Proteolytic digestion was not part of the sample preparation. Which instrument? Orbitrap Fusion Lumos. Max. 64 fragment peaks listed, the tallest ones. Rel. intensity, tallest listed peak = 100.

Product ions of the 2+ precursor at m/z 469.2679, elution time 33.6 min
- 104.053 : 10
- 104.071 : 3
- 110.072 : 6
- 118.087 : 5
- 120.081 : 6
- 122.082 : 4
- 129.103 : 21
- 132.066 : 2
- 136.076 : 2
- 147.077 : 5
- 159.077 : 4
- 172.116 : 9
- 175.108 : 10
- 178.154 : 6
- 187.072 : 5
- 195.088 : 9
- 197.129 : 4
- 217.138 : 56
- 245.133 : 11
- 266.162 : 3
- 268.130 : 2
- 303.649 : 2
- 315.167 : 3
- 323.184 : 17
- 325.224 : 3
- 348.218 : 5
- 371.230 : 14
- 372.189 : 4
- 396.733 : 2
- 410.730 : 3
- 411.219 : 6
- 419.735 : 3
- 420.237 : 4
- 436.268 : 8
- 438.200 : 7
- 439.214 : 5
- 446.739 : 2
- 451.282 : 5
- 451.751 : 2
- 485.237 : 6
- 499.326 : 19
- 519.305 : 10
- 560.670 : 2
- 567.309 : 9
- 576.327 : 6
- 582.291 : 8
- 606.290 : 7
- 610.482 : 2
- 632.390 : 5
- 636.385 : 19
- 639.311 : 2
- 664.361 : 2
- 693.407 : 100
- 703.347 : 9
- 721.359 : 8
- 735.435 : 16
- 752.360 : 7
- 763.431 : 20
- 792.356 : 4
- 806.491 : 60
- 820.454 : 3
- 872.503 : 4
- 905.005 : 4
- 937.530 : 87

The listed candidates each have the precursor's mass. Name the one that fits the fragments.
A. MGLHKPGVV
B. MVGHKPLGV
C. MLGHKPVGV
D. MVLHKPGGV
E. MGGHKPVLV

The answer is C, MLGHKPVGV.

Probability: 99%
Identified fragments:
- immonium M, 104.053
- immonium H, 110.072
- y1, 118.087
- y2, 175.108
- internal GH, 195.088
- internal PV, 197.129
- a2, 217.138
- b2, 245.133
- internal HK, 266.162
- internal GHK, 323.184
- internal KPV, 325.224
- y4, 371.230
- b8 2+, 410.730
- a4, 411.219
- internal GHKP, 420.237
- internal LGHK, 436.268
- b4, 439.214
- y5, 499.326
- b5, 567.309
- y6, 636.385
- b6, 664.361
- y7, 693.407
- a7, 735.435
- b7, 763.431
- y8, 806.491
- b8, 820.454
- parent, 937.530